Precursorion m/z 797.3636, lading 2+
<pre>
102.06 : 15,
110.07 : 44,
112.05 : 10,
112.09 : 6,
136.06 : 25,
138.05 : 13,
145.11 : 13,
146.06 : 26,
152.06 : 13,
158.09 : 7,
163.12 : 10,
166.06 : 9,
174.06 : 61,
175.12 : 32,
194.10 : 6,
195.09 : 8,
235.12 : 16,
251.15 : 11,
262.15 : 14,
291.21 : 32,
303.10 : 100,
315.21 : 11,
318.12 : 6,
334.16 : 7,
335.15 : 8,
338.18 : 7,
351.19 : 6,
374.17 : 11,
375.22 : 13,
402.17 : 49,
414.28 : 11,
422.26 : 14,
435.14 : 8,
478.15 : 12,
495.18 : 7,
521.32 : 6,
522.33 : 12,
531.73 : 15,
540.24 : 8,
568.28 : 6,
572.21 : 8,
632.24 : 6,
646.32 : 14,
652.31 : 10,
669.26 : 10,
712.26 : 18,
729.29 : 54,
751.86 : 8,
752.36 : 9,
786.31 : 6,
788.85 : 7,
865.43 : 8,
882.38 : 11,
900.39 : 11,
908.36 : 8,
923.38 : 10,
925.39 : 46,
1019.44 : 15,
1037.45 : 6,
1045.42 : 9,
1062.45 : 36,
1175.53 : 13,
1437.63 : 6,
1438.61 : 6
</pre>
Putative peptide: (+42.01)-MEVIHGRPHC(+57.02)C(+57.02)R - confident
Modifications: acetylation on the N-terminus, carbamidomethylation on C10 and carbamidomethylation on C11
Formula: C64H104N24O18S3
Intensity explained: 64%
Backbone bonds with an ion: 10 of 11
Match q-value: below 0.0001
Taxon: Mus musculus
Labelled peaks:
ion	m/z
imm. E	102.06
imm. H	110.07
imm. R-NH3	112.09
a1	146.06
y1-NH3	158.09
b1	174.06
y1	175.12
HG internal	195.09
PH internal	235.12
IH internal	251.15
b2	303.10
y2-NH3	318.12
y2	335.15
HGR internal	351.19
a3	374.17
b3	402.17
y3-NH3	478.15
y3	495.18
y8-NH3^2	531.73
y8^2	540.24
y4	632.24
y10^2	646.32
b5	652.31
y5-NH3	712.26
y5	729.29
p-NH3^2	788.85
b7	865.43
y7-NH3	925.39
y8-NH3	1062.45
y9-NH3	1175.53

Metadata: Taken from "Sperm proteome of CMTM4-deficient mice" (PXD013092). The specimen is from Mus musculus. Conditions of this sample: material: sperm; itraq mix: Cmtm4 knockout and wild type. Digestion enzyme: trypsin. Measured on Q Exactive.